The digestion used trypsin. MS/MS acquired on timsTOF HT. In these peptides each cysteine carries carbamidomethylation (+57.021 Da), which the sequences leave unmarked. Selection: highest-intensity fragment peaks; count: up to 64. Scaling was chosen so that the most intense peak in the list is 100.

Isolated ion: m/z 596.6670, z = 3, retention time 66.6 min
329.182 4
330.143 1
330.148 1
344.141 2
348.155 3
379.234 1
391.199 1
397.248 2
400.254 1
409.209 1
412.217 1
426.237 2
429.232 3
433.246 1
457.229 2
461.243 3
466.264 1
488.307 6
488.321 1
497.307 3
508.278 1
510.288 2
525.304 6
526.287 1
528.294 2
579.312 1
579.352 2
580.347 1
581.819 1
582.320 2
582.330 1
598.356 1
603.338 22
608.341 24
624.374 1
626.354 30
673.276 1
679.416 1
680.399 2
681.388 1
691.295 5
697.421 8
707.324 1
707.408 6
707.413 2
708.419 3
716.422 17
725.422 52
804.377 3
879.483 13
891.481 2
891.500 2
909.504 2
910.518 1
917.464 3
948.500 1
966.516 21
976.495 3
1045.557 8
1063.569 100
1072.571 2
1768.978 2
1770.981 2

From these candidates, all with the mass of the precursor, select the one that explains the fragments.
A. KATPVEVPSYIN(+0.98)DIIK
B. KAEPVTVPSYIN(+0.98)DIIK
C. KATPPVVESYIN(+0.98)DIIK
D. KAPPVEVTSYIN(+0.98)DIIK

B fits best. b and y ions matched: 12 for A, 14 for B, 7 for C and 7 for D.

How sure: very high
Peaks accounted for: b(3) (329.182), internal PSY-18 (330.143), internal PSY (348.155), internal PVTV (397.248), b(4)-17 (409.209), b(4) (426.237), internal IN(+0.98)DI (457.229), internal PSYI (461.243), y(4) (488.307), a(5) (497.307), b(5)-17 (508.278), b(5) (525.304), y(10)^2 (581.819), y(10)^2 M+1 (582.320), a(6) (598.356), y(5) (603.338), b(6)-18 (608.341), b(6) (626.354), internal PSYIN(+0.98)D (691.295), a(7) (697.421), b(7)-18 (707.408), y(6) (716.422), b(7) (725.422), y(7) (879.483), b(9)-18 (891.500), b(9) (909.504), y(8)-18 (948.500), y(8) (966.516), y(9)-18 (1045.557), y(9) (1063.569), b(10) (1072.571)